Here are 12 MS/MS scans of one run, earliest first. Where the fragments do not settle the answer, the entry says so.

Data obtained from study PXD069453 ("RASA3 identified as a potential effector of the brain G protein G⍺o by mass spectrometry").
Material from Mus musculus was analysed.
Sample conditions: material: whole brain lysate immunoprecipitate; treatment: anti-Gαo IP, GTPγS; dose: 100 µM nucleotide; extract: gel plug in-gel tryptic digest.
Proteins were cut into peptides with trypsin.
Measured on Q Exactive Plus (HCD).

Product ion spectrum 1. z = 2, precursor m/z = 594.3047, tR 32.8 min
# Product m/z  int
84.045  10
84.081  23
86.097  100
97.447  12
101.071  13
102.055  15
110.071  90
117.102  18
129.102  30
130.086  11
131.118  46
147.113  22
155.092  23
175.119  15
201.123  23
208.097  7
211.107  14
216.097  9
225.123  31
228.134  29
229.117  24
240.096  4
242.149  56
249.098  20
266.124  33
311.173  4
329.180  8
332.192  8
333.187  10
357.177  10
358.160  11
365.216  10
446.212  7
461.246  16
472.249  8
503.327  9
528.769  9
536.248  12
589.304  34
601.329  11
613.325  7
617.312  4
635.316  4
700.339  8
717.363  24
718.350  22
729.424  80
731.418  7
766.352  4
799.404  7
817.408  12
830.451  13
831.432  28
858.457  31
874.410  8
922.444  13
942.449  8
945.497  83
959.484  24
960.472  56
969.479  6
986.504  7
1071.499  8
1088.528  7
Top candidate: VQELQ[+0.9840]QQSAR
ID confidence: very likely, 90%
Theoretical neutral mass: 1186.5942 Da
Mass error: +0.5 ppm
Cleavages seen: 9 of 9
Source protein: Myosin-14 (Myh14, Q6URW6)
Protein positions: 885-894
Matched peaks:
mz,ion
86.10,L/I immonium
960.47,y8
589.30,y5
228.13,b2
831.43,y7
718.35,y6
461.25,y4
175.12,y1
102.06,E immonium
211.11,b2-NH3
101.07,Q immonium
84.05,E-H2O immonium
357.18,b3
333.19,y3
700.34,y6-H2O
942.45,b8
329.18,a3
1071.50,y9-NH3
1088.53,y9

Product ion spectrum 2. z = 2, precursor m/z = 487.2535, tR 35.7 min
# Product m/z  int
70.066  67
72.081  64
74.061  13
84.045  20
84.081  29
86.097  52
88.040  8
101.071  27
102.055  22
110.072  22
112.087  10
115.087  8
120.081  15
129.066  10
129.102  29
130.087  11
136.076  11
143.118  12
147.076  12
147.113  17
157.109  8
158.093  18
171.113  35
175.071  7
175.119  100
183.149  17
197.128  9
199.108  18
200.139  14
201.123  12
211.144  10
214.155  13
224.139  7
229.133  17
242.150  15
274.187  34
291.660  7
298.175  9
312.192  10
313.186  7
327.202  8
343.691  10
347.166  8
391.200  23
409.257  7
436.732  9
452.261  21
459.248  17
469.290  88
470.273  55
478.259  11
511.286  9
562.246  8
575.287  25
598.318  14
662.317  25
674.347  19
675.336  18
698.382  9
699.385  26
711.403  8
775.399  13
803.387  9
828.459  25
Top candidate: TPLSPSPM[+15.9949]K
ID confidence: likely, 70%
Alternatives: TPLSPSP[+15.9949]MK - long shot, 5%
Localization is not certain.
Matched peaks under the best match:
mz,ion
70.07,P immonium
86.10,L/I immonium
171.11,a2
129.10,y1-H2O
84.08,K-NH3 immonium
575.29,y5
662.32,y6
391.20,y3
199.11,b2
147.11,y1
598.32,y6-CH4SO
74.06,a1
775.40,y7
130.09,y1-NH3
312.19,b3
298.18,internal PLS
511.29,y5-CH4SO
436.73,y8++
711.40,y7-CH4SO
327.20,y3-CH4SO

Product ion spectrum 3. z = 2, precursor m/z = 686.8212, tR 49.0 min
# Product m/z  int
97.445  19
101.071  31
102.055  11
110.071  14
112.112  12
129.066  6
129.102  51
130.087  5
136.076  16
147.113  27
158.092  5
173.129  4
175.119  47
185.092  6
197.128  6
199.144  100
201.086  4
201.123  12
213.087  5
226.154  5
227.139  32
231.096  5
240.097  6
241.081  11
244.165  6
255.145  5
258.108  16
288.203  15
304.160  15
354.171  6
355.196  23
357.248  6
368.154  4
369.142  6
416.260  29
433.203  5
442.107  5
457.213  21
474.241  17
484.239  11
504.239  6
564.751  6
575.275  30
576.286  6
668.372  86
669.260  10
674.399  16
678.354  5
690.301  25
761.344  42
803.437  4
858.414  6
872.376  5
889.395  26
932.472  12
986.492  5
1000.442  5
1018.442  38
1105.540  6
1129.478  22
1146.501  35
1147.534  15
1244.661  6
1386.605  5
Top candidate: [+26.0157]-SLQEQADAAEER
ID confidence: likely, 80%
Matched peaks:
mz,ion
199.14,a2
175.12,y1
761.34,y7
1018.44,y9
1146.50,y10
227.14,b2
101.07,Q immonium
575.28,y5
889.40,y8
690.30,y6
355.20,b3
1129.48,y10-NH3
258.11,internal QE
304.16,y2
484.24,b4
102.06,E immonium
240.10,internal QE-H2O
504.24,y4
564.75,y10-H2O++
158.09,y1-NH3
872.38,y8-NH3
1000.44,y9-H2O
433.20,y3
201.09,internal AE

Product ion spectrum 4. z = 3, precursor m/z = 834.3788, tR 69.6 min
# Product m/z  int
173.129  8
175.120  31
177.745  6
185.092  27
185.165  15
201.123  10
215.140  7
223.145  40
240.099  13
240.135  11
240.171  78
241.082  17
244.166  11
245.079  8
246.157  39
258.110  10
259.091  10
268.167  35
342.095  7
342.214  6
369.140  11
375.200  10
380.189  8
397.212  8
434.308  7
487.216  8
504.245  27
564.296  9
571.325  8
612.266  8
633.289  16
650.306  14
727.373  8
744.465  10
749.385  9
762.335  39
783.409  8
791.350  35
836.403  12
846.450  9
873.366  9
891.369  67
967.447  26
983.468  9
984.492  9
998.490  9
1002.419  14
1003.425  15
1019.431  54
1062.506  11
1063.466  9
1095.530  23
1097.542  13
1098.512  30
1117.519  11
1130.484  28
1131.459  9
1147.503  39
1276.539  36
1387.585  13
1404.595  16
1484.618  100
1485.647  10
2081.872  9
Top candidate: [+26.0157]-QLEEEKNSLQEQQEEEEEAR
ID confidence: very likely, 85%
Theoretical neutral mass: 2500.1201 Da
Mass error: -2.2 ppm
Cleavages seen: 13 of 19
Source protein: Myosin-10 (Myh10, Q61879)
Protein positions: 1340-1359
Matched peaks:
mz,ion
240.17,a2
891.37,y7
1019.43,y8
762.34,y6
1147.50,y9
246.16,y2
1276.54,y10
268.17,b2
175.12,y1
1130.48,y9-NH3
504.25,y4
967.45,b8-NH3
1404.60,y11
633.29,y5
1003.43,y8-NH3 iso1
1002.42,y8-NH3
240.10,internal QE-H2O
1387.59,y11-NH3
1097.54,b9
375.20,y3
201.12,internal SL
258.11,internal QE
873.37,y7-H2O
487.22,y4-NH3
397.21,b3
380.19,b3-NH3
173.13,internal SL-CO

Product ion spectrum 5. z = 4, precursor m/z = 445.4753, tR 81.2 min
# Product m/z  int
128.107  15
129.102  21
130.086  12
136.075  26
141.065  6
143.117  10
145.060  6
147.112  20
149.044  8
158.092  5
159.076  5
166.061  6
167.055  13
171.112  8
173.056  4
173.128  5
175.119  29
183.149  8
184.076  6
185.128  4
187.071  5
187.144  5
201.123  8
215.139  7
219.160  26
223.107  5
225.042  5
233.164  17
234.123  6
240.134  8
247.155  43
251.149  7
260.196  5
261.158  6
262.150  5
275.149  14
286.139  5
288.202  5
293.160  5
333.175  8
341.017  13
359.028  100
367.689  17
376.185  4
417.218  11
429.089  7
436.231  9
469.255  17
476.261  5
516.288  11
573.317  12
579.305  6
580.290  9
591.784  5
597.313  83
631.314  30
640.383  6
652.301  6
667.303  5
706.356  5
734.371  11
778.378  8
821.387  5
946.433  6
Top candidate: unknown

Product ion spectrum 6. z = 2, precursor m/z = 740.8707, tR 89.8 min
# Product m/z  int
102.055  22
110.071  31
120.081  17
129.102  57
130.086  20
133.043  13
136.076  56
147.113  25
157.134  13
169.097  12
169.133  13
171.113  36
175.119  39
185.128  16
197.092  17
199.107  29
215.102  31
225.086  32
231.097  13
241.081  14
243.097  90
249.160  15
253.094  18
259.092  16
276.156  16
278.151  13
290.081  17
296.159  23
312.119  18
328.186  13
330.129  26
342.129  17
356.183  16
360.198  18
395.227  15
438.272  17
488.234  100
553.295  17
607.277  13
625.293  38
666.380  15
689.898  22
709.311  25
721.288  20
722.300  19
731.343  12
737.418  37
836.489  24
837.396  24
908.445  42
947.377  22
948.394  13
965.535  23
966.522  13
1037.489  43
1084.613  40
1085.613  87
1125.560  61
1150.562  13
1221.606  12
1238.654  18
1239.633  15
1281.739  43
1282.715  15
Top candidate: [+42.0106]-EAIC[+57.0215]EVALDYKK
ID confidence: likely, 80%
Matched peaks:
mz,ion
243.10,b2
1125.56,y9
129.10,y1-H2O
136.08,Y immonium
737.42,y6
225.09,b2-H2O
215.10,a2
147.11,y1
836.49,y7
965.54,y8
102.06,E immonium
130.09,y1-NH3
1238.65,y10
438.27,y3
553.30,y4
356.18,b3
666.38,y5
328.19,a3
133.04,C(cam) immonium
1221.61,y10-NH3

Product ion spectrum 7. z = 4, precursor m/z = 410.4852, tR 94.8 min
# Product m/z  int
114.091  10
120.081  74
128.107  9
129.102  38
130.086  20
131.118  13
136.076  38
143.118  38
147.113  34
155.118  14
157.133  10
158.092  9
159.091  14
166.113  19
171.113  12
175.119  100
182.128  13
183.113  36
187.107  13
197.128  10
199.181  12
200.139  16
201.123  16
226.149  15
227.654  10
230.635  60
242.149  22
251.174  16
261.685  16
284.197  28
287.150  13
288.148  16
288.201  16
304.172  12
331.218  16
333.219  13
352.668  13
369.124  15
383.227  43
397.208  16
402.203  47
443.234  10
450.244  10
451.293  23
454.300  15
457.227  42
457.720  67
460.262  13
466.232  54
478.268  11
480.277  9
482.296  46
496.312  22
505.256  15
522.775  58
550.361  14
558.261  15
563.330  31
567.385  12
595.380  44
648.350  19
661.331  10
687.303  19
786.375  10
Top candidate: [+26.0157]-LKDVLLQVEDERR
ID confidence: very likely, 90%
Theoretical neutral mass: 1637.9101 Da
Mass error: +1.0 ppm
Cleavages seen: 10 of 12
Source protein: Myosin-9 (Myh9, Q8VDD5)
Protein positions: 1844-1856
Matched peaks:
mz,ion
175.12,y1
457.72,y7-NH3++
230.64,y3++
522.78,y8++
466.23,y7++
402.20,y6++
482.30,b4
595.38,b5
383.23,b3
457.23,y7-H2O++
183.11,b3-H2O++
242.15,internal LQ
687.30,y5-NH3
166.11,y2++
288.15,y4++
251.17,b2-NH3
331.22,y2
558.26,y4-NH3
454.30,a4
460.26,y3
352.67,y5++
567.39,a5
786.38,y6-NH3
443.23,y3-NH3
158.09,y1-NH3

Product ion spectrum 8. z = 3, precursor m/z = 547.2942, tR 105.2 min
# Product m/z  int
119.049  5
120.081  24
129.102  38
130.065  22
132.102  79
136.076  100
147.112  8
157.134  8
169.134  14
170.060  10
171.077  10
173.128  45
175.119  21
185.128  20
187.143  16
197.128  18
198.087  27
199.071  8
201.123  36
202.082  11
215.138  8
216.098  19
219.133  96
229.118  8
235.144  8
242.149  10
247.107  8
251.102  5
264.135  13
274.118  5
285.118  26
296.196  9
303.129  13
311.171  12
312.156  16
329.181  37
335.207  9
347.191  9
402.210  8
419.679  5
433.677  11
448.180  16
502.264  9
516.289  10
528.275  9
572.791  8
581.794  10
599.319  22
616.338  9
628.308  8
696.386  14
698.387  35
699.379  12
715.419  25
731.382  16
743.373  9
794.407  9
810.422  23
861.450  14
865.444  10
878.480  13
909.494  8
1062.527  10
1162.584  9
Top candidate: QYKPVVYSNTIQSL
ID confidence: very likely, 90%
Theoretical neutral mass: 1638.8617 Da
Mass error: -0.6 ppm
Cleavages seen: 6 of 13
Source protein: Guanine nucleotide-binding protein G(o) subunit alpha (Gnao1, P18872)
Protein positions: 68-81
Matched peaks:
mz,ion
136.08,Y immonium
219.13,y2
132.10,y1
329.18,y3-H2O
201.12,y2-H2O
698.39,b6-NH3
198.09,internal NT-H2O
285.12,internal SNT-H2O
715.42,b6
599.32,b5-NH3
216.10,internal NT
197.13,internal PV
187.14,internal TI-CO
861.45,b7-NH3
169.13,internal PV-CO
878.48,b7
303.13,internal SNT
264.14,a2
202.08,internal SN
1062.53,b9-NH3
581.79,b10-H2O++
242.15,internal IQ
347.19,y3
1162.58,b10-H2O
616.34,b5
296.20,internal PVV
402.21,b3-H2O
215.14,internal TI
274.12,b2-H2O
251.10,internal YS

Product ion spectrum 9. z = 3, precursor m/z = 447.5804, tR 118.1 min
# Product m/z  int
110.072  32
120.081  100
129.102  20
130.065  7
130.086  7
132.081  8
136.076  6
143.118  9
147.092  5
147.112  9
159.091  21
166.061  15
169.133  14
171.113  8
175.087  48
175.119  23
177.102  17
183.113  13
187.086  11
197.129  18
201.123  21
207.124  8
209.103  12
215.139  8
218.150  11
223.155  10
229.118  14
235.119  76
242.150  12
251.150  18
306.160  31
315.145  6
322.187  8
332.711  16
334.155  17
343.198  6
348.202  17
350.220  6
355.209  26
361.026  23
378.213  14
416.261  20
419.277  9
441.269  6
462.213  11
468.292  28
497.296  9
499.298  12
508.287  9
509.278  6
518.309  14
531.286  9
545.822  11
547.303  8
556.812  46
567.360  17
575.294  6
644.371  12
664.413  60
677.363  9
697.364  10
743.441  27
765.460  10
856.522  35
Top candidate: LDPHLVLDQLR, carrying a sodium ion in place of a proton (+21.982 Da) at an undetermined site
ID confidence: very likely, 90%
Matched peaks:
mz,ion
856.52,y7
110.07,H immonium
743.44,y6
175.12,y1
416.26,y3
644.37,y5
545.82,y9++
697.36,b6
531.29,y4
497.30,y8++
575.29,b10-NH3++

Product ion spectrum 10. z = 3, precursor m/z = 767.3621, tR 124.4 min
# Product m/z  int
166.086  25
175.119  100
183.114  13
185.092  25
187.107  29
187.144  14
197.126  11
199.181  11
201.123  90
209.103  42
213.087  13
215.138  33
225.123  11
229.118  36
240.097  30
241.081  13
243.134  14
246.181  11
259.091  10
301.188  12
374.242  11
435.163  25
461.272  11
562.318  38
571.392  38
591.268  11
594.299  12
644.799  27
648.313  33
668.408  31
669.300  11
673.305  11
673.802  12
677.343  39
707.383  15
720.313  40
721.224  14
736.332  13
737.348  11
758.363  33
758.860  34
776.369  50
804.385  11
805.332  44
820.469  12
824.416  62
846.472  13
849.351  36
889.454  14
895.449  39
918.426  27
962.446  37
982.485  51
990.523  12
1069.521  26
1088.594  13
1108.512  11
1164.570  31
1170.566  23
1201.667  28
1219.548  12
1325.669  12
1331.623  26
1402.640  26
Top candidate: EC[+57.0215]HPPVAETLSSTLQEVNMR isolated at M+2
ID confidence: very likely, 90%
Theoretical neutral mass: 2297.0780 Da
Cleavages seen: 6 of 19
Source protein: Nesprin-1 (Syne1, Q6ZWR6)
Protein positions: 7203-7222
Matched peaks:
mz,ion
175.12,y1
776.37,y6
720.31,b6
758.36,y6-H2O
648.31,y5
1164.57,y10
889.45,y7

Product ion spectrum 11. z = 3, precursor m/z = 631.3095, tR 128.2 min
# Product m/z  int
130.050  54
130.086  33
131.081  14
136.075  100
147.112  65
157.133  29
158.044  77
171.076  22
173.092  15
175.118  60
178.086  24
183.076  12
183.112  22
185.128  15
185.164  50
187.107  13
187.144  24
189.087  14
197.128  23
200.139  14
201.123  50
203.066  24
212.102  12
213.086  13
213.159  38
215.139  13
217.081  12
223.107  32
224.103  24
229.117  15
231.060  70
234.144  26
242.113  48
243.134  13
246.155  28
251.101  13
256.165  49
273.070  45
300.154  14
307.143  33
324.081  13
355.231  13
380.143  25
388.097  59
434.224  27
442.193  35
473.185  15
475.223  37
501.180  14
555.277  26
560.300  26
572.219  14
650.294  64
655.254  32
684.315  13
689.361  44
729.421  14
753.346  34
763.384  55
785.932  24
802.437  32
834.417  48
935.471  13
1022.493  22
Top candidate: [+42.0106]-AQAELESVSTALSEAESK
ID confidence: likely, 80%
Matched peaks:
mz,ion
147.11,y1
650.29,y6
763.38,y7
242.11,b2
834.42,y8
442.19,b4
753.35,b7-H2O
130.09,y1-NH3
434.22,y4
234.14,y2
555.28,b5
224.10,b2-H2O
1022.49,y10
173.09,y3-H2O++
684.32,b6
935.47,y9

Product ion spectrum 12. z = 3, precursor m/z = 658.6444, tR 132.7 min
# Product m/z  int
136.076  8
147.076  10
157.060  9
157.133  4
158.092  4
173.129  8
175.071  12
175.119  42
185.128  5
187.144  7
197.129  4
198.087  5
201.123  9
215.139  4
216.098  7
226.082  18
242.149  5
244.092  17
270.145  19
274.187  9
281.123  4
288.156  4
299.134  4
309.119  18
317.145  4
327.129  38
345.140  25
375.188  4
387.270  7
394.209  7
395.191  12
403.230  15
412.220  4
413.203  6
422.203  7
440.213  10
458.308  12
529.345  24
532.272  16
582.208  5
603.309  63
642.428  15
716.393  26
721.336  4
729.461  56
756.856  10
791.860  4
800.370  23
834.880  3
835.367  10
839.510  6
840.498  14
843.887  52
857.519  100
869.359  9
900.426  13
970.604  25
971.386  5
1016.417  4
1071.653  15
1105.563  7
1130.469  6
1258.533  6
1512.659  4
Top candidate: SSLSSAQADFNQLAELDR with a sodium ion in place of a proton (+21.982 Da); the site is not settled
ID confidence: very likely, 90%
Source protein: Spectrin alpha chain, non-erythrocytic 1 (Sptan1, P16546)
Protein positions: 2138-2155
Matched peaks:
mz,ion
603.31,y5
843.89,y15++
175.12,y1
716.39,y6
800.37,y14++
270.15,b3-H2O
532.27,y4
403.23,y3
900.43,y16++
175.07,b2
147.08,a2
835.37,y15-NH3++
756.86,y13++
157.06,b2-H2O
869.36,b9
201.12,internal SL
173.13,internal SL-CO
1105.56,y9
1130.47,b11
1258.53,b12
242.15,internal QL
185.13,internal LA
791.86,y14-NH3++
721.34,y12++
375.19,b4
157.13,internal LA-CO
288.16,b3
158.09,y1-NH3
834.88,y15-H2O++